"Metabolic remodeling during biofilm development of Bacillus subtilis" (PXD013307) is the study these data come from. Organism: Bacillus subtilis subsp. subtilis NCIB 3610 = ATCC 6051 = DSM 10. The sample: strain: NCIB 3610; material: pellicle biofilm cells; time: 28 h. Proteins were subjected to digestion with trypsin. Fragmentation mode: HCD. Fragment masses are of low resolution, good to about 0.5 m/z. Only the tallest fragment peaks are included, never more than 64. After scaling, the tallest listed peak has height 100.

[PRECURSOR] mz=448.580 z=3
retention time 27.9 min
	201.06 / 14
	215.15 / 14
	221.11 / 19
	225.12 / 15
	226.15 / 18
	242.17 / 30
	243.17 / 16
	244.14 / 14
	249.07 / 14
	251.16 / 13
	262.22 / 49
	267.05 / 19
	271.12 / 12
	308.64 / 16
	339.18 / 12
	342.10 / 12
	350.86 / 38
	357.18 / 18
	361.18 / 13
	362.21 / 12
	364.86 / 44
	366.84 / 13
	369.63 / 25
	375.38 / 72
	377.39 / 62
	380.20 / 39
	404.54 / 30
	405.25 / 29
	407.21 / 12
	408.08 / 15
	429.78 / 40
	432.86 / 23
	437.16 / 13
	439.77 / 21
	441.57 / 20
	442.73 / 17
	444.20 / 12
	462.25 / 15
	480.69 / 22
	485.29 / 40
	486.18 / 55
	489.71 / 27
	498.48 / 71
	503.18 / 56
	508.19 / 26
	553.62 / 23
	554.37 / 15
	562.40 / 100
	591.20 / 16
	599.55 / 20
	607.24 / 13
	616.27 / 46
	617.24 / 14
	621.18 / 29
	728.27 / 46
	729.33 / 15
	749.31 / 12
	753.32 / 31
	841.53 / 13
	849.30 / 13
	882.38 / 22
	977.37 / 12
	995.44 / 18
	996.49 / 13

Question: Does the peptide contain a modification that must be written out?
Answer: No modification to report.

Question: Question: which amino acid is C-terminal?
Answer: K, that is, lysine.

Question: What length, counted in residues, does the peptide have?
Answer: 11 residues.

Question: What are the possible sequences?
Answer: GYKLEHIQLDK
P(correct): 0.90

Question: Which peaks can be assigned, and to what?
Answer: 262.22 y2 | 503.18 y4 | 616.27 y5 | 308.64 y5++ | 753.32 y6 | 377.39 y6++ | 882.38 y7 | 441.57 y7++ | 995.44 y8 | 498.48 y8++ | 562.40 y9++ | 429.78 y10+++ | 221.11 b2 | 462.25 b4 | 591.20 b5 | 728.27 b6 | 364.86 b6++ | 485.29 b8++ | 599.55 b10++ | 357.18 y3-H2O | 486.18 y4-NH3 | 444.20 b4-H2O | 617.24 y5 isotope | 729.33 b6 isotope | 996.49 y8 isotope

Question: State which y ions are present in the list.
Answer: y2, y4, y5, y6, y7, y8, y9 and y10.

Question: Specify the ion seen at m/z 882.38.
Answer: What appears at m/z 882.38 is y7, namely the last 7 residues (EHIQLDK), charge 1+.

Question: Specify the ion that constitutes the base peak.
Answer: The peak at m/z 562.40 is y9++: the last 9 residues (KLEHIQLDK), charge 2+.